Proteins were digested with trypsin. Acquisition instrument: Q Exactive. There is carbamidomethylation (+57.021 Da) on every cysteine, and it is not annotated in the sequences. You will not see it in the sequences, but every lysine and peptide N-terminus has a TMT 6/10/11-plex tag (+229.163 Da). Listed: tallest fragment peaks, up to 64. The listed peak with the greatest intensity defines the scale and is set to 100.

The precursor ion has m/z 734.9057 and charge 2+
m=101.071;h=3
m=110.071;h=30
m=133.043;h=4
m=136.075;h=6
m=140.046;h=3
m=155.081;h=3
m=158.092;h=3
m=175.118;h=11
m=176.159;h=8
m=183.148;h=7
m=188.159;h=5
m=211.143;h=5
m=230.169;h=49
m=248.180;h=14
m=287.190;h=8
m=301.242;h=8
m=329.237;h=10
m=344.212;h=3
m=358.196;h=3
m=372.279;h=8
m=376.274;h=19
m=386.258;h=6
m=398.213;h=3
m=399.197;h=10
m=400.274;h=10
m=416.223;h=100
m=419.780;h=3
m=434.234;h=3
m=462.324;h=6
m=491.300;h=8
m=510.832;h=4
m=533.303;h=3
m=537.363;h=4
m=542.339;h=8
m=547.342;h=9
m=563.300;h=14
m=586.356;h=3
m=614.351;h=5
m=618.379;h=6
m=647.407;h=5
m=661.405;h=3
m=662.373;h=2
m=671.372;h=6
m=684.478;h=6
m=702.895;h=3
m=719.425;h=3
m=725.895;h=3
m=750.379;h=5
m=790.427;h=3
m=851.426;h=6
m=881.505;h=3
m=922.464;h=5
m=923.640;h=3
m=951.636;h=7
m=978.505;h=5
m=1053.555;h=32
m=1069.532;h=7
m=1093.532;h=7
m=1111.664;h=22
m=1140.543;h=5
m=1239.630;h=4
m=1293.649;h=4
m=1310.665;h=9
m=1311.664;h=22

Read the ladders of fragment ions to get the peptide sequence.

From precursor m/z 734.9057 and charge 2+, the neutral mass comes to 1467.797 Da.

Beginning at water plus a proton (19.018), read the y ions from the C-terminus:
y1 376.274: +357.256 = K(+229.16)
y2 491.300: +115.026 = D
y ion 750.379: +259.079 = an unresolved gap
y ion 851.426: +101.047 = T
y ion 922.464: +71.038 = A
y ion 1069.532: +147.068 = F
Final y -> MH+: 399.27 = a gap that may be A + V, or G + L/I, after taking off the terminal +229.16 (this step gives no order)

Here is the b series, read from the N-terminus and starting from a proton (1.007):
b1 287.190: +286.183 = G with the terminal +229.16
b2 400.274: +113.084 = L/I
b3 547.342: +147.068 = F
b4 618.379: +71.037 = A
b5 719.425: +101.046 = T
b ion 978.505: +259.080 = a gap that may be C(+57.02) + V, or M + Q (this step gives no order)
b ion 1093.532: +115.027 = D
Last b ion to whole peptide (MH+, less water): 357.26 = K(+229.16)

Reading, N- to C-terminus: GLFAT[259.080]DK (unresolved stretches are given as masses). Leu and Ile weigh the same, so both are written L.

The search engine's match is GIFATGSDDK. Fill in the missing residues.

259.080: GSD, 259.080 by calculation
Total: 1467.798 Da calculated, 1467.797 Da from the precursor.

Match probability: 99%
Annotated peaks:
230.169  whole tag
287.190  b1
372.279  a2
376.274  y1
400.274  b2
491.300  y2
547.342  b3
618.379  b4
719.425  b5
725.895  prec-H2O^2+
750.379  y5
851.426  y6
922.464  y7
978.505  b8
1069.532  y8
1093.532  b9